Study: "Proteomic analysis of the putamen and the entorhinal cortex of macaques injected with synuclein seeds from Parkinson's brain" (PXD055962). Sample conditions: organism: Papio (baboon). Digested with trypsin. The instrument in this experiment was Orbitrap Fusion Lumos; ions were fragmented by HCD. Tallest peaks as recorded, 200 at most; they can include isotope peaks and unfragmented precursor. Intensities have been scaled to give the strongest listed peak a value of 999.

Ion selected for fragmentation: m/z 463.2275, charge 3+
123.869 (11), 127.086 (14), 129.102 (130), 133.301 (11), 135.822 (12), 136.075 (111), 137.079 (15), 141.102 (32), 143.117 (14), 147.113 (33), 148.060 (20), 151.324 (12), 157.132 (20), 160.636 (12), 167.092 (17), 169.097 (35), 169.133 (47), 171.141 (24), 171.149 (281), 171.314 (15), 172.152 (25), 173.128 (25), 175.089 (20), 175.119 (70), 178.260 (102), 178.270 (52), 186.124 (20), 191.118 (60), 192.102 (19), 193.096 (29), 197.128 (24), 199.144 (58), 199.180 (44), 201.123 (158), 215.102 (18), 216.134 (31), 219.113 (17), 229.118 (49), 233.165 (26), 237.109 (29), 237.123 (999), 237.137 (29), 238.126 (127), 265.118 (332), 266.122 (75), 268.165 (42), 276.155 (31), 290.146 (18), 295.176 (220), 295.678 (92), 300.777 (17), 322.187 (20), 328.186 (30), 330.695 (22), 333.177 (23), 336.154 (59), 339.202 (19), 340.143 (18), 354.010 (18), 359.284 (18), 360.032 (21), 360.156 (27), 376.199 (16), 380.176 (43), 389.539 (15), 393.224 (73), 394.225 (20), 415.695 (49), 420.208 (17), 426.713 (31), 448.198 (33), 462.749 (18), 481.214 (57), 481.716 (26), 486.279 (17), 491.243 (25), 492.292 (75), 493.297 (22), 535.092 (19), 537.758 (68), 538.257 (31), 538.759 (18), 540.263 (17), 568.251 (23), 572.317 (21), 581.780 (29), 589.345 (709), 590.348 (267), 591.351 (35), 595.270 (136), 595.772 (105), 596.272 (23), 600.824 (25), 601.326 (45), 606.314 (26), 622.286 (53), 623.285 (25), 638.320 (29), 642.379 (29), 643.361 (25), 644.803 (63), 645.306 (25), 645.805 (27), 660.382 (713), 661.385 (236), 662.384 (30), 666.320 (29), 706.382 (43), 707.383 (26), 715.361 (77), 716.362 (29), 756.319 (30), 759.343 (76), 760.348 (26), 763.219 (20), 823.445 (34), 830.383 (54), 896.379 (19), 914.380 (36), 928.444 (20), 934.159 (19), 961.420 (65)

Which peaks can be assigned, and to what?
148.060 y1, 167.092 y2^2, 171.149 a2, 172.152 a2 isotope, 199.144 b2, 237.123 y4-H2O^2, 328.186 int(VDL), 333.177 y2, 340.143 int(MAH), 360.156 int(DLM), 380.176 y6^2, 415.695 y7^2, 420.208 y3, 481.214 y8^2, 481.716 y8^2 isotope, 491.243 y4, 537.758 y9^2, 538.257 y9^2 isotope, 538.759 y9^2 2nd isotope, 595.270 y10^2, 595.772 y10^2 isotope, 596.272 y10^2 2nd isotope, 622.286 y5, 623.285 y5 isotope, 644.803 y11^2, 645.306 y11^2 isotope, 645.805 y11^2 2nd isotope, 759.343 y6, 760.348 y6 isotope, 830.383 y7, 961.420 y8

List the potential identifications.
VVDLMAHMASK[Carbamidomethyl]E, 85% or something unlisted, 15%

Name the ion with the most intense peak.
Peak m/z 237.123 -> y4-H2O^2: the last 4 residues (ASKE), charge 2+ after loss of water.

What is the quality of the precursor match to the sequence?
Calculation gives m/z 463.2285, hence an error of -2.1 ppm.

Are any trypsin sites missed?
No.

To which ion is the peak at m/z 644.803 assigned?
The m/z 644.803 peak is y11^2, meaning the last 11 residues (VDLMAHMASKE), charge 2+.